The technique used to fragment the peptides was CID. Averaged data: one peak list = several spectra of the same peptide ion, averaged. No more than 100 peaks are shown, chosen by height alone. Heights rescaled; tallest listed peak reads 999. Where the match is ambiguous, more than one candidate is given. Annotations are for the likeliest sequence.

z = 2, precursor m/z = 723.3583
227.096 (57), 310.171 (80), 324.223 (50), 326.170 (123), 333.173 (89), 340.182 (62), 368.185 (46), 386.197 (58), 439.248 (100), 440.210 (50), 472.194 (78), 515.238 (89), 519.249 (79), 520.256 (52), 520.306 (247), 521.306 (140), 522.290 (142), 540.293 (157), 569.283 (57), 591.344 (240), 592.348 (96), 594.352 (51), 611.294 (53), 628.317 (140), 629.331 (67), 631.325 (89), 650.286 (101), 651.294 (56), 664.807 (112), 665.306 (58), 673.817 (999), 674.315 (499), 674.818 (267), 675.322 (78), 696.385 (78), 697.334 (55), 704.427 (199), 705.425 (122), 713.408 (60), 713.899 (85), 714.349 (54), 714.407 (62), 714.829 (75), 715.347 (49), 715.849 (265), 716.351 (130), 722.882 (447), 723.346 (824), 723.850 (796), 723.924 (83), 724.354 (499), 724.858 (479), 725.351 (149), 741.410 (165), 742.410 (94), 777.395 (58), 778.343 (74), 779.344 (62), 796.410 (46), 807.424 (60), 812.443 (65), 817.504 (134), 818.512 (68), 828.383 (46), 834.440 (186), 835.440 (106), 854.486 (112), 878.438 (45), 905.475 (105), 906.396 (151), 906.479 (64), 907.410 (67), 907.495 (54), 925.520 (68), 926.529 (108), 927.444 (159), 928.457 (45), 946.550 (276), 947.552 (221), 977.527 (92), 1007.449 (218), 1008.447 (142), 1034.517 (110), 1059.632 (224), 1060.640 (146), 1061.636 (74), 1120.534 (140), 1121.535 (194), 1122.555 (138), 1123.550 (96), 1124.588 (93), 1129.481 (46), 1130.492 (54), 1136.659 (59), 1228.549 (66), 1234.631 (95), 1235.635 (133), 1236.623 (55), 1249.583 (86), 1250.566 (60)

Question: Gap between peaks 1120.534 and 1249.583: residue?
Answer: A difference of 129.049 is observed; it matches glutamate (E), residue mass 129.043.

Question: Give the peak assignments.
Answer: 333.17 y3, 519.25 y4, 650.29 y5, 778.34 y6, 906.40 y7, 1007.45 y8, 1120.53 y9, 1249.58 y10, 673.82 y11++, 326.17 b3, 439.25 b4, 540.29 b5, 796.41 b7, 927.44 b8, 1228.55 b10, 664.81 y11-H2O++, 522.29 b5-H2O, 714.35 precursor-H2O++, 714.83 precursor-NH3++, 723.35 precursor++, 340.18 internal PEL, 569.28 internal PELTQ, 697.33 internal PELTQQ, 520.26 y4 isotope, 651.29 y5 isotope, 665.31 y11-H2O++ isotope, 674.32 y11++ isotope, 674.82 y11++ 2nd isotope, 675.32 y11++ 3rd isotope, 723.85 precursor++ isotope, 724.35 precursor++ 2nd isotope, 724.86 precursor++ 3rd isotope, 779.34 y6 isotope, 907.41 y7 isotope, 928.46 b8 isotope, 1008.45 y8 isotope, 1121.54 y9 isotope, 1122.56 y9 2nd isotope, 1123.55 y9 3rd isotope, 1250.57 y10 isotope

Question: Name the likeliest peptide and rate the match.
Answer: VPELTQQMWDAK (secure)